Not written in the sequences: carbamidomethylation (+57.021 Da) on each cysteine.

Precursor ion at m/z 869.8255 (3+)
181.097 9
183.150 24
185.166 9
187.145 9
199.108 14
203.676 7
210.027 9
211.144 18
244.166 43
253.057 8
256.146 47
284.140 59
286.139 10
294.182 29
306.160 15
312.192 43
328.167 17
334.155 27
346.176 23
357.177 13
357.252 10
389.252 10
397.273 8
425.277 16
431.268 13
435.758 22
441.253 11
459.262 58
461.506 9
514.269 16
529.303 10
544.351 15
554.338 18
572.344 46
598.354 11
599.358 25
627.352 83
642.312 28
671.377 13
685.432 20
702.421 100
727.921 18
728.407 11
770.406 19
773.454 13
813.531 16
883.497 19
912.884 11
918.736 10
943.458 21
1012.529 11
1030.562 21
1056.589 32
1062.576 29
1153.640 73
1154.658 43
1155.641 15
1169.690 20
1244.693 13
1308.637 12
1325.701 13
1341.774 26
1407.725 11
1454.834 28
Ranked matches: {"IPTLFLKPSTALGDPWPAPTFLPK": "near certain, 99%"}
Molecular formula: C128H195N27O31; Monoisotopic mass: 2606.4512 Da; Matched intensity: 66%; Bonds covered: 15 of 23; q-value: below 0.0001
Peaks accounted for:
- y6, 702.421
- int PAPTFL, 627.352
- y10, 1153.640
- int PW, 284.140
- int PTLF, 459.262
- int PW-CO, 256.146
- b5, 572.344
- b3, 312.192
- y2, 244.166
- y9, 1056.589
- b3-H2O, 294.182
- b14, 1454.834
- a2, 183.150
- int PTF, 346.176
- y8++, 435.758
- b11, 1169.690
- b6, 685.432
- b5-H2O, 554.338
- b14++, 727.921
- b2, 211.144
- int PTF-H2O, 328.167
- b4, 425.277
- b7, 813.531
- int PAPTF, 514.269
- a5, 544.351
- int PT, 199.108
- y7, 773.454
- int PSTA, 357.177
- y12, 1325.701
- int PST, 286.139
- y3, 357.252
- int PT-H2O, 181.097

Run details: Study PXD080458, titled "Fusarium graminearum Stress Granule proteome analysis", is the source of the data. Sample origin: Fusarium graminearum. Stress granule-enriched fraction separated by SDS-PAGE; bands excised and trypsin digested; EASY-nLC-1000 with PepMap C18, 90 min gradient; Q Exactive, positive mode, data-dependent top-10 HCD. Sample details: extract: stress granule-enriched fraction. The proteins were cleaved with trypsin. Acquisition instrument: Q Exactive.